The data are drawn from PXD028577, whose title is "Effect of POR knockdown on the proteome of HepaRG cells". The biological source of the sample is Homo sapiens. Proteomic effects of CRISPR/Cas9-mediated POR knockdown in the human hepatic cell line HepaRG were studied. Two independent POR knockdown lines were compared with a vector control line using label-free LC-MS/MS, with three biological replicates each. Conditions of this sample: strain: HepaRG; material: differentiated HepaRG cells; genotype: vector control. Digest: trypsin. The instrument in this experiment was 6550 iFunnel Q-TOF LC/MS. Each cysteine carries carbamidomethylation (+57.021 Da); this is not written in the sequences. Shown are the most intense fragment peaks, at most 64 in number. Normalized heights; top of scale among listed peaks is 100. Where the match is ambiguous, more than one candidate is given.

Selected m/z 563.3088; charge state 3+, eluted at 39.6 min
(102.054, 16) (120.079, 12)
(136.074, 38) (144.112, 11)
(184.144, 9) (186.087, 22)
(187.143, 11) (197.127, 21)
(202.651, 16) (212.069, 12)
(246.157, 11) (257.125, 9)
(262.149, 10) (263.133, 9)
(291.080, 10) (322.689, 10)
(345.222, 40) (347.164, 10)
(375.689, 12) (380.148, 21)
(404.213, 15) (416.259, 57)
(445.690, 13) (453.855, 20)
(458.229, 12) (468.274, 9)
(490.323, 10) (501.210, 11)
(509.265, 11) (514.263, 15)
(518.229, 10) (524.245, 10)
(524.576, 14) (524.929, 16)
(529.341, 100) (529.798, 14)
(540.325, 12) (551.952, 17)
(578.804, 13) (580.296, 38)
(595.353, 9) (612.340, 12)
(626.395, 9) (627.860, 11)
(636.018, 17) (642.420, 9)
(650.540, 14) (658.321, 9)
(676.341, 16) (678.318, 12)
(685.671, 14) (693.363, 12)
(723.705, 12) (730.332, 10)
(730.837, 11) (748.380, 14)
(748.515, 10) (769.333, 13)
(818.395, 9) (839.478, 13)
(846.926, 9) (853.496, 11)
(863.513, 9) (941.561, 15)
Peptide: NTM(ox)SLLAANNLLAGLR
Probability correct: 0.90
Elemental formula: C71H126N22O23S
Mass error: -2.4 ppm
Explained intensity: 28%
Bonds covered: 7 of 15
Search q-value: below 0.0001
Protein: Glyoxylate reductase/hydroxypyruvate reductase (GRHPR, Q9UBQ7)
Measured neutral mass: 1686.905 Da
Residues the ladder does not order: N1-L6, G14-R16
Peak labels: 345.222 = y3 | 416.259 = y4 | 529.341 = y5 | 642.420 = y6 | 941.561 = y9 | 676.341 = b6 | 818.395 = b8 | 853.496 = y8-NH3 | 658.321 = b6-H2O | 730.332 = b7-NH3 | 257.125 = internal-AAN